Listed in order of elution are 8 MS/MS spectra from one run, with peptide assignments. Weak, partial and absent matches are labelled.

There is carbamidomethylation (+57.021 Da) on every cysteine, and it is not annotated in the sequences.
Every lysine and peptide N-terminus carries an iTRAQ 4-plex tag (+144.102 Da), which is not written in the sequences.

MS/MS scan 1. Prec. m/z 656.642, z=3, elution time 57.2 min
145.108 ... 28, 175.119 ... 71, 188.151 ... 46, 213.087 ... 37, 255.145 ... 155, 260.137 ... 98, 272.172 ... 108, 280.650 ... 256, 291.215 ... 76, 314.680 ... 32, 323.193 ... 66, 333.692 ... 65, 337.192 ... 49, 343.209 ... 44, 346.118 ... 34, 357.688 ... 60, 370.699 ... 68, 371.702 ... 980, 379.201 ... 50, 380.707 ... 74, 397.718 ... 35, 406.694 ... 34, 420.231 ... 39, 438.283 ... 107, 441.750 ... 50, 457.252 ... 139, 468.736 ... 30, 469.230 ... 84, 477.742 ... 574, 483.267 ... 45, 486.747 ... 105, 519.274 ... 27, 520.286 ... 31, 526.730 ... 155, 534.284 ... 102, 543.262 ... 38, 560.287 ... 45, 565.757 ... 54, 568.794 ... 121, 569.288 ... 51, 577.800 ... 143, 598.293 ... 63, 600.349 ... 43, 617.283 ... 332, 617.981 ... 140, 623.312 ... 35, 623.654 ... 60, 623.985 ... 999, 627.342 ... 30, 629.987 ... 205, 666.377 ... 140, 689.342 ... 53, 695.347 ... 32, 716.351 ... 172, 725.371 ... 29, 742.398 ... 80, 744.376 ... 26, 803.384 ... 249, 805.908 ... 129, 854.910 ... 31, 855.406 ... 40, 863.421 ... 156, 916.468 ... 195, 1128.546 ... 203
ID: DSGRLS(+79.97)PDLSVCGQPR [very high, 99%]
Bonds covered: 11 of 15
Neutral mass: 1966.904 Da
Peak labels: 623.985 precursor-98^3, 371.702 b6-98^2, 477.742 b8-98^2, 617.283 y5, 280.650 b4^2, 803.384 y7, 1128.546 y10, 916.468 y8, 716.351 y6, 255.145 y2-17, 526.730 b8^2, 577.800 b10-98^2, 457.252 y4, 805.908 y15-98^2, 272.172 y2, 534.284 b9-98^2, 260.137 b1, 742.398 b6-98, 175.119 y1, 337.192 b5^2, 560.287 b4, 420.231 b7-98^2, 543.262 b4-17, 213.087 internal-PD, 346.118 internal-CGQ, 145.108 intact tag

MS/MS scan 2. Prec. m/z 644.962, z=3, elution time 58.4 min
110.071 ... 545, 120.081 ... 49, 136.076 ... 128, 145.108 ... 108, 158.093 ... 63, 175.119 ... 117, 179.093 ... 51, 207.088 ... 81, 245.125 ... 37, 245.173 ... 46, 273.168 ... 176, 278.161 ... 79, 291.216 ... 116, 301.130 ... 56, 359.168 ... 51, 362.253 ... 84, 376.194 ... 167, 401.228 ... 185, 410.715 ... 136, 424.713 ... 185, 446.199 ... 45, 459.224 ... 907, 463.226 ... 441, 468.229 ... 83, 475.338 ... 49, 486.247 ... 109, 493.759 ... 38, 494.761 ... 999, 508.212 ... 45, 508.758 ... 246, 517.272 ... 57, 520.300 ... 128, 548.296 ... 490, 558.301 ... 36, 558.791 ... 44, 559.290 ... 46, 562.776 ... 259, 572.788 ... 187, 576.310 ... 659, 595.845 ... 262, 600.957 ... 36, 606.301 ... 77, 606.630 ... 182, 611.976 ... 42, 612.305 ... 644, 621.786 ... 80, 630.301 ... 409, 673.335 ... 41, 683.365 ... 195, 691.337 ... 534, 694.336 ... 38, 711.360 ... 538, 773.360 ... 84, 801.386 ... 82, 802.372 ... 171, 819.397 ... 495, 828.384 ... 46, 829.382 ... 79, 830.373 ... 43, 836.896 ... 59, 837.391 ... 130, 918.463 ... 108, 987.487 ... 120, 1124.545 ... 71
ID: QQFYHS(+79.97)VQDLSGGSR [very high, 99%]
Bonds covered: 12 of 14
Neutral mass: 1931.864 Da
Peak labels: 459.224 b6-98^2, 576.310 y6, 612.305 precursor-98^3, 110.071 imm H, 711.360 b4, 691.337 y7, 819.397 y8, 548.296 b3, 463.226 y5, 630.301 b9-98^2, 562.776 y11-98^2, 508.758 b7-98^2, 683.365 a4, 572.788 b8-98^2, 401.228 b2, 424.713 b5^2, 273.168 b1, 802.372 y8-17, 376.194 y4, 136.076 imm Y, 520.300 a3, 987.487 y10-98, 175.119 y1, 918.463 y9, 145.108 intact tag, 801.386 y8-18, 1124.545 y11-98, 158.093 y1-17, 301.130 internal-YH, 359.168 y4-17, 120.081 imm F, 245.173 a1, 559.290 y6-17, 446.199 y5-17, 508.212 b6^2, 694.336 b4-17, 245.125 y2-17, 558.301 y6-18

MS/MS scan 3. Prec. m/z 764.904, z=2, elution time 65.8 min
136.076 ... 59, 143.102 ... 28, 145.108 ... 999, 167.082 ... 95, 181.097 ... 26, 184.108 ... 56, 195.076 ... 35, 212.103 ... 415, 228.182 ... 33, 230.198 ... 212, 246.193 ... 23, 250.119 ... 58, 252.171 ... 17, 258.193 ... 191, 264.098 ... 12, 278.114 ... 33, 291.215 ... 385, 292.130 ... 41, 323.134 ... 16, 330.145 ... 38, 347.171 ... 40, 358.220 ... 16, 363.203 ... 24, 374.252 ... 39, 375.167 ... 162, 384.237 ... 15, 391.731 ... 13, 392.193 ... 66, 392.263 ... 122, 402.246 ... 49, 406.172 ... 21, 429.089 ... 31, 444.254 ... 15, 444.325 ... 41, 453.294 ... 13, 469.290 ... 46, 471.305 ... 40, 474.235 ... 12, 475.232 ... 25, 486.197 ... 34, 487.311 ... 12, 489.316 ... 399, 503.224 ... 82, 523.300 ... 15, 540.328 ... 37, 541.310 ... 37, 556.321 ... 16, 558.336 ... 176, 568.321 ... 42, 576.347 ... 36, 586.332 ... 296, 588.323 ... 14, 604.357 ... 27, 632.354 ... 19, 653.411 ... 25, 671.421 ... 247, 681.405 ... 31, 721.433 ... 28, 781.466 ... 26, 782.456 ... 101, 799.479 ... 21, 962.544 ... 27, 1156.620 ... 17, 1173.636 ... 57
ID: IPNYQLS(+79.97)PTK [very high, 99%]
Bonds covered: 6 of 9
Neutral mass: 1527.793 Da
Peak labels: 145.108 intact tag, 489.316 y3, 291.215 y1, 671.421 y5-98, 230.198 a1, 258.193 b1, 558.336 y4-98, 375.167 internal-PNY, 392.263 y2, 503.224 internal-PNYQ, 136.076 imm Y, 1173.636 y9-98, 469.290 b3, 471.305 y3-18, 374.252 y2-18, 962.544 y7-98, 604.357 a4, 799.479 y6-98, 406.172 internal-NYQ, 632.354 b4

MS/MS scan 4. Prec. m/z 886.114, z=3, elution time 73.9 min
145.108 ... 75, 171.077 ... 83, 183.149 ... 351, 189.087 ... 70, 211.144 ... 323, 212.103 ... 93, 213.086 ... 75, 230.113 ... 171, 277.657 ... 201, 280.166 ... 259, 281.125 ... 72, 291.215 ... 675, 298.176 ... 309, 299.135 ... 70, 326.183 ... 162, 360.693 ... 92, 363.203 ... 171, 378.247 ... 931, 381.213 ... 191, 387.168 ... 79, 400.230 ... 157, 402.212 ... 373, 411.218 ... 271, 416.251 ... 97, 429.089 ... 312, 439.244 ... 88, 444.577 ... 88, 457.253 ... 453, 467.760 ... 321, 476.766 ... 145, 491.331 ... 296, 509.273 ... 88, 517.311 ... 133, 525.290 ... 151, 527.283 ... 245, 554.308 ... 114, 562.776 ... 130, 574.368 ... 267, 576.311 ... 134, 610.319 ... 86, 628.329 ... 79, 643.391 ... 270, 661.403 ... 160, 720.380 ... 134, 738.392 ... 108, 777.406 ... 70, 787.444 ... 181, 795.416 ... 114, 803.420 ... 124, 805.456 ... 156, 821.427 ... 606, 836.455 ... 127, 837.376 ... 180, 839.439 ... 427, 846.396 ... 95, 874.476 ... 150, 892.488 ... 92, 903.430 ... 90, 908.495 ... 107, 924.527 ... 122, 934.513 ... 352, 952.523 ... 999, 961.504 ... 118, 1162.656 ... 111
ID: GPTGPPSTLPLSTQTSSGSST(+79.97)LSK [high, 90%] or GPTGPPSTLPLSTQTSSGSS(+79.97)TLSK [very low, 5%]
Same sequence; the site is what is uncertain.
Bonds covered: 11 of 23
Neutral mass: 2655.320 Da
Peak labels (first sequence): 952.523 b9, 378.247 y2, 291.215 y1, 821.427 b8-18, 457.253 b4, 839.439 b8, 934.513 b9-18, 183.149 internal-LP-28, 211.144 internal-LP, 298.176 internal-PLS, 491.331 y3, 574.368 y4-98, 280.166 internal-PLS-18, 527.283 internal-PLSTQ, 230.113 internal-TQ, 661.403 y5-98, 400.230 b3, 805.456 y7-98, 720.380 b7-18, 924.527 a9, 554.308 b5, 1162.656 b11, 738.392 b7, 212.103 internal-TQ-18, 892.488 y8-98, 903.430 y7, 439.244 b4-18, 171.077 internal-ST-18, 628.329 internal-PLSTQT, 145.108 intact tag, 189.087 internal-ST

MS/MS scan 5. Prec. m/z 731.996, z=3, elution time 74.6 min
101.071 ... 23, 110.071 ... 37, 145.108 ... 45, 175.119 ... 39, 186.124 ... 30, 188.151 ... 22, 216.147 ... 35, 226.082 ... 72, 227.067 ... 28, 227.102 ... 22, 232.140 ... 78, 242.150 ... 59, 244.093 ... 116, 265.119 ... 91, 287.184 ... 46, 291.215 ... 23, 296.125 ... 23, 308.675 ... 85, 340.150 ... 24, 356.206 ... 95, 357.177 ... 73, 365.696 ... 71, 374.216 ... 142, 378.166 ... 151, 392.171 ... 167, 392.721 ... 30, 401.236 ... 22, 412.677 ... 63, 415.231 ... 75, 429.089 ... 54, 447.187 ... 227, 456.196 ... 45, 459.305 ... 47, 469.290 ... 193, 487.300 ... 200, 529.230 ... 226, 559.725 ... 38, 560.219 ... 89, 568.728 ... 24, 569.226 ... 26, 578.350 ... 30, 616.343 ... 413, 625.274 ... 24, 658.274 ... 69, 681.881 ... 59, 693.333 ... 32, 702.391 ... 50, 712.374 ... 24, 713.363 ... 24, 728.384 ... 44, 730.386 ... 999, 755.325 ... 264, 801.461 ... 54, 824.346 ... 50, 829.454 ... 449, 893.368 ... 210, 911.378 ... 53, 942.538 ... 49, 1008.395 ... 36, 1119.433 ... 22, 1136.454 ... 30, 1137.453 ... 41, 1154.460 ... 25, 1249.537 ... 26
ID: AASIENVLQDSS(+79.97)PEHCGR [very high, 98%]
Bonds covered: 14 of 17
Neutral mass: 2192.966 Da
Peak labels: 730.386 b6, 829.454 b7, 616.343 b5, 755.325 y6, 529.230 y4, 487.300 b4, 469.290 b4-18, 392.171 y3, 378.166 y6^2, 374.216 b3, 244.093 internal-EN, 356.206 b3-18, 265.119 y4^2, 232.140 y2, 357.177 internal-IEN, 226.082 internal-EN-18, 658.274 y5, 412.677 y7-98^2, 242.150 internal-LQ, 801.461 a7, 911.378 y8-98, 824.346 y7-98, 702.391 a6, 942.538 b8, 459.305 a4, 287.184 b2, 145.108 intact tag, 456.196 y8-98^2, 175.119 y1, 110.071 imm H, 216.147 b1, 1154.460 y10-98, 712.374 b6-18, 713.363 b6-17, 101.071 imm Q, 227.102 internal-PE, 188.151 a1

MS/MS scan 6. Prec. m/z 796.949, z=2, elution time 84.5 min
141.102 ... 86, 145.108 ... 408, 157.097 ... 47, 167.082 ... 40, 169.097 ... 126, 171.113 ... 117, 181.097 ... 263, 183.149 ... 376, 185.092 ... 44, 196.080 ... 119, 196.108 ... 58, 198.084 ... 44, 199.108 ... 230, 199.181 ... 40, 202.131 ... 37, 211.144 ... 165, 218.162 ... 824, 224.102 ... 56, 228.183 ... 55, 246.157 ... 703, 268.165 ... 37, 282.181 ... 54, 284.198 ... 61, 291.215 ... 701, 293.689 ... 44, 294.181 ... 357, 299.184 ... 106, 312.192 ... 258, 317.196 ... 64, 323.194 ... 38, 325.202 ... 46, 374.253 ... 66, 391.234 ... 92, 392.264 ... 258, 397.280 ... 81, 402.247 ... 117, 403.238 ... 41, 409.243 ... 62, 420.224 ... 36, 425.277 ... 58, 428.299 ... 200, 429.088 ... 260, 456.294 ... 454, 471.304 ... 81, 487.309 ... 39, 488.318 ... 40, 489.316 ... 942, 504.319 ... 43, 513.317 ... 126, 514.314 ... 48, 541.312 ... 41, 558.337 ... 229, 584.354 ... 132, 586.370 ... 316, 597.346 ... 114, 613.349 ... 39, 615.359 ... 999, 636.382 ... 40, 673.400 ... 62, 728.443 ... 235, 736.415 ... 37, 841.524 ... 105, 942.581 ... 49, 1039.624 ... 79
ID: TPLPTIIGS(+79.97)PTK [very high, 99%]
Bonds covered: 5 of 11
Neutral mass: 1591.883 Da
Peak labels: 615.359 y5-98, 489.316 y3, 218.162 a1, 246.157 b1, 291.215 y1, 456.294 b3, 145.108 intact tag, 183.149 internal-PL-28, 294.181 internal-LPT-18, 181.097 internal-PT-18, 312.192 internal-LPT, 392.264 y2, 728.443 y6-98, 199.108 internal-PT, 558.337 y4-98, 428.299 a3, 211.144 internal-PL, 171.113 internal-IG, 841.524 y7-98, 471.304 y3-18, 1039.624 y9-98, 374.253 y2-18, 409.243 internal-PLPT, 284.198 internal-IIG, 425.277 internal-LPTI, 942.581 y8-98, 325.202 b2-18, 636.382 b5-18

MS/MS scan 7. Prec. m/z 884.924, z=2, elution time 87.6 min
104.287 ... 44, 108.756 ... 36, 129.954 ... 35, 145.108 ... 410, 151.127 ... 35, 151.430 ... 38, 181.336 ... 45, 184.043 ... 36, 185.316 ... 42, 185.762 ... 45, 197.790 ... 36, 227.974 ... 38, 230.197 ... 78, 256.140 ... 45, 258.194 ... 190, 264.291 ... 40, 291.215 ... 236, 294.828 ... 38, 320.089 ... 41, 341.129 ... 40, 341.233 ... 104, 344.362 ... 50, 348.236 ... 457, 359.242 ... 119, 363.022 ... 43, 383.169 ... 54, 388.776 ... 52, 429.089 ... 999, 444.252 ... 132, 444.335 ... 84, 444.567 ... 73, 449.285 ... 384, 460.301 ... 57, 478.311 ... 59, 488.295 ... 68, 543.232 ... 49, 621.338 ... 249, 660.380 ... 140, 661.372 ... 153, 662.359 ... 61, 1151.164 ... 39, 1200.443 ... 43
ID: LTFDSSFS(+79.97)PNTGK [low, 60%] or LTFDS(+79.97)SFSPNTGK [very low, 25%] or LTFDSS(+79.97)FSPNTGK [very low, 10%]
Same sequence; the site is what is uncertain.
Neutral mass: 1767.833 Da
Peak labels (first sequence): 348.236 y2, 145.108 intact tag, 449.285 y3, 621.338 b4, 291.215 y1, 258.194 b1, 660.380 y5, 359.242 b2, 341.233 b2-18, 230.197 a1, 488.295 b3-18, 478.311 a3

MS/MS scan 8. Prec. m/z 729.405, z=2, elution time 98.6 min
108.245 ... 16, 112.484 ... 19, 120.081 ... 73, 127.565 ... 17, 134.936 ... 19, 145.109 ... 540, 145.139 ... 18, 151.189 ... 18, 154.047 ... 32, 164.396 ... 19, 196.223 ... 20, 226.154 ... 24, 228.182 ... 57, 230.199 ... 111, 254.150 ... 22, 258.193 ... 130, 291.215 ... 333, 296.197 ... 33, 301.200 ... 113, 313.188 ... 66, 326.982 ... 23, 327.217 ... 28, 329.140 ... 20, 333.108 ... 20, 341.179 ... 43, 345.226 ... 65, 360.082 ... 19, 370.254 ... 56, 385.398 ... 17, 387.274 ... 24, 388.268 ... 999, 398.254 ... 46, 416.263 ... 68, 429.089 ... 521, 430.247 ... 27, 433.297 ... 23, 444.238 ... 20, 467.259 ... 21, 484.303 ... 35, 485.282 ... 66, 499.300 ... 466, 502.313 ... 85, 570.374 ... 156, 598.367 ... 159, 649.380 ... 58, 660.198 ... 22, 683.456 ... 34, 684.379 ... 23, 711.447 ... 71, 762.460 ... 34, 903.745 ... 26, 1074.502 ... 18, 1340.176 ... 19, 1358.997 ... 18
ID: LSAT(+79.97)VIFNPK [very high, 99%]
Bonds covered: 8 of 9
Neutral mass: 1456.795 Da
Peak labels: 388.268 y2, 145.109 intact tag, 499.300 b4-98, 291.215 y1, 598.367 b5-98, 258.193 b1, 230.199 a1, 502.313 y3, 120.081 imm F, 711.447 b6-98, 416.263 b3, 485.282 y3-17, 345.226 b2, 649.380 y4, 370.254 y2-18, 398.254 b3-18, 484.303 y3-18, 762.460 y5, 327.217 b2-18

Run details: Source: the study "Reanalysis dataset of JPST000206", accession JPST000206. Sampled organism(s): Homo sapiens. Experimental condition: strain: HCT116; material: cells; extract: IMAC phosphopeptide enrichment; itraq mix: metastatic clone (116, 117) and non-metastatic parent clone (114, 115). The peptides result from digestion with trypsin. MS instrument: LTQ Orbitrap Velos.